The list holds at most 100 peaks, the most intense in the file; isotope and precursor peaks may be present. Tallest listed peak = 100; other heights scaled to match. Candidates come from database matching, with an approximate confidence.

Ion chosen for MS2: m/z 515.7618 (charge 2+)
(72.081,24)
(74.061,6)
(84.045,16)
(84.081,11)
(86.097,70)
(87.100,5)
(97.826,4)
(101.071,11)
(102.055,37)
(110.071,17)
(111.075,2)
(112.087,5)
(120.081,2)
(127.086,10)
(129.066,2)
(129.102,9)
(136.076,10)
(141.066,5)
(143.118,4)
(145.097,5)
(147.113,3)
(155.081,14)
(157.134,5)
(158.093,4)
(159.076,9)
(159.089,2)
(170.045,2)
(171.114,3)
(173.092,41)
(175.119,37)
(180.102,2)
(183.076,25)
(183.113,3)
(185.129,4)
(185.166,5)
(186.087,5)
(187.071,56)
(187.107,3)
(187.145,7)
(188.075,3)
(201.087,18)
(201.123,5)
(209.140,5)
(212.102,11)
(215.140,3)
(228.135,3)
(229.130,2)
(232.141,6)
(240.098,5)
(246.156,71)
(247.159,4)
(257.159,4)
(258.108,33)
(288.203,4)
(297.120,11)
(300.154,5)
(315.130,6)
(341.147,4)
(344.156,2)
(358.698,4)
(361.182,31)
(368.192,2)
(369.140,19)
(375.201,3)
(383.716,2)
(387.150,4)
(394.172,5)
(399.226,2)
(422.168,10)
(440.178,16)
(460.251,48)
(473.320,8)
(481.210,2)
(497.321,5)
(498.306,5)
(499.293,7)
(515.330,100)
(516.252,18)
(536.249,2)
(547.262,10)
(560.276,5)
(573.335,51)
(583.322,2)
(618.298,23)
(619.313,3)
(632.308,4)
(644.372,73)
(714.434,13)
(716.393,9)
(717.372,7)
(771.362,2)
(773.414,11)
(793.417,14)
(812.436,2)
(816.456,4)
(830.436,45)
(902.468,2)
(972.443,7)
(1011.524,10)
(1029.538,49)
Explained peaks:
175.12	y1 +R
246.16	y2 +A
361.18	y3 +D
460.25	y4 +V
573.34	y5 +L
644.37	y6 +A
773.41	y7 +E
830.44	y8 +G
201.09	b2 +EA
258.11	b3 +G
387.15	b4 +E
158.09	y1-NH3
229.13	y2-NH3
344.16	y3-NH3
183.08	b2-H2O
240.10	b3-H2O
369.14	b4-H2O
440.18	b5-H2O
102.06	a1
173.09	a2
101.07	int. AG-CO
129.07	int. AG
157.13	int. AL-CO
159.08	int. GE-CO
185.13	int. AL
187.07	int. GE
399.23	int. ALVD
72.08	imm. V
84.05	imm. E-H2O
86.10	imm. L/I
112.09	imm. R-NH3
87.10	imm. L/I isotope
188.08	int. GE isotope
247.16	y2 isotope
Assignment: EAGEALVDAR
Confidence in the match: 99%
Other contenders: none in contention
Elemental formula: C42H71N13O17 | Monoisotopic mass: 1029.5091 Da | Backbone bonds with an ion: 8 of 9 | From protein: aldehyde dehydrogenase (NAD(+)) (PA1027, Q9I4U7) | Position in protein: 245-254 | Protein's organism: Pseudomonas aeruginosa

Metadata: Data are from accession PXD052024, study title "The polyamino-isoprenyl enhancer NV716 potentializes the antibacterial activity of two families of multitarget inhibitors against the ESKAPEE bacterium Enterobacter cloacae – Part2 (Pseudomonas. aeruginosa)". Sampled organism(s): Pseudomonas aeruginosa BWHPSA046. The sample: strain: PAO1; material: total cell lysate; extract: streptavidin enrichment of desthiobiotin-clicked proteins. Digested with trypsin. Recorded on Q Exactive Plus. Fragment peaks have been charge-reduced to 1+ wherever their charge could be determined.